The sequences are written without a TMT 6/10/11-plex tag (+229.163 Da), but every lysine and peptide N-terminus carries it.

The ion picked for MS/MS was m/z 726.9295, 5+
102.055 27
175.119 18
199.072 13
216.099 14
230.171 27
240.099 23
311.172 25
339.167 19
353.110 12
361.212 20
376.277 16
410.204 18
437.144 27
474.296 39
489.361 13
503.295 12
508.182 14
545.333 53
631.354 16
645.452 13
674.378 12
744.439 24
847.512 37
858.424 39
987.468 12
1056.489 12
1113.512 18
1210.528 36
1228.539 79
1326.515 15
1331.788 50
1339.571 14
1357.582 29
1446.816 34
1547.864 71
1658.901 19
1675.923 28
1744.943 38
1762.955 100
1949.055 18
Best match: MLAES[+79.9663]DES[+79.9663]GDEESVSQTDKTELQNTLR, probable, 95%
PTMs: phosphorylation on S5 and phosphorylation on S8 | Formula: C136[13C]8H240N36[15N]2O64P2S | Precursor mass error: +0.3 ppm | Matched intensity: 62% | Cleavages seen: 14 of 26 | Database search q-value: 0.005 | Protein's organism: Homo sapiens | Observed mass: 3629.611 Da | Residues whose order the peaks leave open: S5-E12, S13-V14, K19-E21, N24-L26
Explained peaks: 175.119 y1 | 503.295 y4 | 631.354 y5 | 744.439 y6 | 1331.788 y9 | 1446.816 y10 | 1547.864 y11 | 1675.923 y12 | 1762.955 y13 | 1949.055 y15 | 361.212 b1 | 474.296 b2 | 545.333 b3 | 674.378 b4 | 1658.901 y12-NH3 | 1744.943 y13-H2O | 858.424 b6-H3PO4 | 987.468 b7-H3PO4 | 1326.515 b10-H3PO4 | 216.099 int(SQ) | 102.055 immonium E | 230.171 whole tag

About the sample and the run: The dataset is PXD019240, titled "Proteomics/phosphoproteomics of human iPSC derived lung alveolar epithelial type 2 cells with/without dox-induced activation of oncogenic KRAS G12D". organism=Homo sapiens. Experimental condition: strain: iPSC line with NKX2-1 GFP and SFTPC tdTomato reporters; material: iPSC-derived alveolar epithelial type 2 cells; genotype: doxycycline-inducible KRAS G12D in AAVS1; extract: phosphopeptide enrichment; tmt mix: doxycycline vs vehicle. For digestion, trypsin was used. The experiment used Q Exactive HF-X as its mass spectrometer. Processing: isotope clusters collapsed and converted to charge 1; other peaks left as measured.